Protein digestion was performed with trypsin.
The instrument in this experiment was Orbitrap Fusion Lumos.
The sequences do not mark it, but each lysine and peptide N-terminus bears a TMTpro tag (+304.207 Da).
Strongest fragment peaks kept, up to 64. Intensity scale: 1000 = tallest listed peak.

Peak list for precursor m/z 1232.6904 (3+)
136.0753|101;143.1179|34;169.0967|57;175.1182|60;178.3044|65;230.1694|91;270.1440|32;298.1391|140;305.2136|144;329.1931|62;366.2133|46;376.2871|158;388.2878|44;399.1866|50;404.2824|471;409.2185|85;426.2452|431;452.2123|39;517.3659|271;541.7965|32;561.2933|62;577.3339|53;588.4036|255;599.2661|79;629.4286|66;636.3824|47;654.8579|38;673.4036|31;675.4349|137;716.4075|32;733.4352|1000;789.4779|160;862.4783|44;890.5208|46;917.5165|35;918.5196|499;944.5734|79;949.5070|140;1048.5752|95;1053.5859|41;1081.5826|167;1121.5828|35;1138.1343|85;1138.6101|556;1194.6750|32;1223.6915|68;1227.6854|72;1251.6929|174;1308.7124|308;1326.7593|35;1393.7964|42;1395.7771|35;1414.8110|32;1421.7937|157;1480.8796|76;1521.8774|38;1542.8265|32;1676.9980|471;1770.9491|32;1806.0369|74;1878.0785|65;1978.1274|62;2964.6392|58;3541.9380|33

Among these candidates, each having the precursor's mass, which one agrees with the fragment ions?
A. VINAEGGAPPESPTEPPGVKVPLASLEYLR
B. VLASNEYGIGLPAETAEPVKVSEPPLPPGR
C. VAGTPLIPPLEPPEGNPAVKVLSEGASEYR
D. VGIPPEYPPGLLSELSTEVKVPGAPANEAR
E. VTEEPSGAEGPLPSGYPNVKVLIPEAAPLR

Choose B, VLASNEYGIGLPAETAEPVKVSEPPLPPGR.

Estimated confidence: 99%
Fragment ions: imm. Y (136.0753); internal PA (169.0967); y1 (175.1182); internal PAE (298.1391); whole tag (305.2136); y3 (329.1931); a1 (376.2871); internal PAET (399.1866); b1 (404.2824); y4-NH3 (409.2185); y4 (426.2452); b2 (517.3659); b3 (588.4036); internal PAETAE (599.2661); internal PVK (629.4286); y6 (636.3824); b4 (675.4349); y7-NH3 (716.4075); y7 (733.4352); b5 (789.4779); y8 (862.4783); a6 (890.5208); b6 (918.5196); internal PVKVSE (944.5734); y9 (949.5070); y10 (1048.5752); a7 (1053.5859); b7 (1081.5826); b8-NH3 (1121.5828); y19²⁺ (1138.1343); b8 (1138.6101); y20²⁺ (1194.6750); a9 (1223.6915); b9 (1251.6929); b10 (1308.7124); a11 (1393.7964); b11 (1421.7937); y11 (1480.8796); y13 (1676.9980); y14 (1806.0369); y16 (1978.1274)